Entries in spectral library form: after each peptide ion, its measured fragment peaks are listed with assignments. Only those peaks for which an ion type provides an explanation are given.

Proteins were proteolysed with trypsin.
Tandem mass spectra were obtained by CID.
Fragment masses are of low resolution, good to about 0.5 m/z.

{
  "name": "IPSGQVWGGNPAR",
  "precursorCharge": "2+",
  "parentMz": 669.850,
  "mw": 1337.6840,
  "ions": {"297.9": [5, "b3"], "343.0": [19, "y3"], "466.2": [6, "b5-NH3"], "514.1": [10, "y5"], "554.2": [10, "a6 or y6-NH3"], "571.1": [43, "y6"], "572.1": [14, "y6 isotope"], "582.1": [29, "b6"], "583.2": [12, "b6 isotope"], "613.7": [100, "y12++"], "660.9": [42, "parent-H2O++"], "757.2": [75, "y7"], "758.1": [30, "y7 isotope"], "768.2": [11, "b7"], "838.3": [5, "y8-H2O"], "856.2": [32, "y8"], "857.2": [14, "y8 isotope"], "1041.3": [7, "y10"]}
}
Confidence: almost certain, 99%